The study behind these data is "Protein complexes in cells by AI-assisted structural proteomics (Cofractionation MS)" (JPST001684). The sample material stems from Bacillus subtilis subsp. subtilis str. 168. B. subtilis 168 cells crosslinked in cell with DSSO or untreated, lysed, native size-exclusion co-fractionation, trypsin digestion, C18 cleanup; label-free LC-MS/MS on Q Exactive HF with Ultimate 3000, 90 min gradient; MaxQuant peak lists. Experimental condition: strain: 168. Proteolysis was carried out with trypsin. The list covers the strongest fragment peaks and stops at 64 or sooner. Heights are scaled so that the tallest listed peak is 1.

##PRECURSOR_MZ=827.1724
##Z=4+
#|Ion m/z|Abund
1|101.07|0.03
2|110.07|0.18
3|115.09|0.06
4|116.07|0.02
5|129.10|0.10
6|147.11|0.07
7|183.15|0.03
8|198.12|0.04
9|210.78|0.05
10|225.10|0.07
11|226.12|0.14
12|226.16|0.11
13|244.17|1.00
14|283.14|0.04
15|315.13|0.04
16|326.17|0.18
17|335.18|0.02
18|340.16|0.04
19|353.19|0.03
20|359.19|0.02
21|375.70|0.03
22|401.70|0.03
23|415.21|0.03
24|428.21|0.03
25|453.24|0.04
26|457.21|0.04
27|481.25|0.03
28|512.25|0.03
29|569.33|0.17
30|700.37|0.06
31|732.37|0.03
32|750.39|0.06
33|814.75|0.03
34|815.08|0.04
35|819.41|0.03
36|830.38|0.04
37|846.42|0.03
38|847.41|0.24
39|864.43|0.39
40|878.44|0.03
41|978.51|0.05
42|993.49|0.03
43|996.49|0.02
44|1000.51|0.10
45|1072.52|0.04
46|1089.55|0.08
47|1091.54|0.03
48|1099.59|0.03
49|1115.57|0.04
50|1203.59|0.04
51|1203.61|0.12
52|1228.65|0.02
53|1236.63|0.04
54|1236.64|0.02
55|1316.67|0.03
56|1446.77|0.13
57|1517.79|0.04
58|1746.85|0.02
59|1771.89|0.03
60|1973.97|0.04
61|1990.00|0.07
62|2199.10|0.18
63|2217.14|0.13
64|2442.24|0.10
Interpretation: HSKPTQANPQGGISNQE[+14.0157]APIHVSNVMPLDPK, highly likely, 85%
Modifications: methylation on E17; Chemical formula: C142H229N43O46S; Error: -0.5 ppm; Explained intensity: 83%; Bonds covered: 17 of 30; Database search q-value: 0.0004; Protein match: Large ribosomal subunit protein uL24 (rplX, P0CI78); Location: 44-74; Precursor neutral mass: 3304.660 Da; Order not shown by the fragments: H1-S2, P4-A7, S14-A18, P19-I20, S23-V25, P27-L28
Marked peaks:
- immonium Q, 101.07
- immonium H, 110.07
- y1-18, 129.10
- y1, 147.11
- internal PQ-28, 198.12
- b2, 225.10
- internal PQ, 226.12
- y2-18, 226.16
- y2, 244.17
- internal ANP, 283.14
- internal PLD, 326.17
- b3-18, 335.18
- internal NPQ, 340.16
- b3, 353.19
- y3, 359.19
- b7^2, 375.70
- internal PQGGI, 453.24
- internal MPLD, 457.21
- b9^2, 481.25
- internal PTQAN, 512.25
- y5, 569.33
- y6, 700.37
- b7-18, 732.37
- b7, 750.39
- y23^3, 814.75
- b8-18, 846.42
- b8-17, 847.41
- b8, 864.43
- y9, 1000.51
- b10-17, 1072.52
- b10, 1089.55
- y10, 1099.59
- b12, 1203.59
- y11, 1236.64
- b13, 1316.67
- y13, 1446.77
- y16-17, 1771.89
- y18, 1990.00
- y21-18, 2199.10
- y21, 2217.14
- y23, 2442.24